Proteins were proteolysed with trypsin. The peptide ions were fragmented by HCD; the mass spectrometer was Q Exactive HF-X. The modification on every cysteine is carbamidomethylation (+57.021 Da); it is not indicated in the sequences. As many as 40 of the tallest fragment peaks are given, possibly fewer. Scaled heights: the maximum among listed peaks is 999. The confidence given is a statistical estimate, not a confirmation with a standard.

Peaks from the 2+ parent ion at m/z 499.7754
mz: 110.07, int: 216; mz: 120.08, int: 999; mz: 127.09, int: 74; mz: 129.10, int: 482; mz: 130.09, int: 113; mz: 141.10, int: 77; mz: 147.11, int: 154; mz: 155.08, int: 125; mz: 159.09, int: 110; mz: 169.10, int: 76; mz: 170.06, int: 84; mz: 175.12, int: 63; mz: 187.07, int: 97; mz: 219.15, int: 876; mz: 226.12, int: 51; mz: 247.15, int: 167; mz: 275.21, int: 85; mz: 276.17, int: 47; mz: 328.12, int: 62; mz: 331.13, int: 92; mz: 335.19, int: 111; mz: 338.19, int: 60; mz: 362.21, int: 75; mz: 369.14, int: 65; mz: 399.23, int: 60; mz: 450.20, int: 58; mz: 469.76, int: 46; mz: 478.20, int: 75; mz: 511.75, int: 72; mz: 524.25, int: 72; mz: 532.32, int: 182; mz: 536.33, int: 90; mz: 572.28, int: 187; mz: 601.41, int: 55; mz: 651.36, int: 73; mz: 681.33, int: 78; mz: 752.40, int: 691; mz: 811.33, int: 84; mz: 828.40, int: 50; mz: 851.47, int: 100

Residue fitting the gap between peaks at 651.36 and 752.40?
With a residue mass of 101.05, threonine (T) matches the gap of 101.04.

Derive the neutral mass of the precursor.
From (m/z − 1.00728) × 2 we get 997.536 Da.

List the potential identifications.
FVTDNFKK
Assignment confidence: 0.99

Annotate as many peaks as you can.
120.08 immonium F; 219.15 a2; 752.40 y6; 129.10 y1-H2O; 247.15 b2; 147.11 y1; 130.09 y1-NH3; 851.47 y7; 331.13 int TDN; 536.33 y4; 275.21 y2; 478.20 int TDNF; 651.36 y5; 276.17 int FK

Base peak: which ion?
The peak at m/z 120.08 is assigned to immonium F, which represents the immonium ion of phenylalanine.

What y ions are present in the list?
y1, y2, y4, y5, y6 and y7.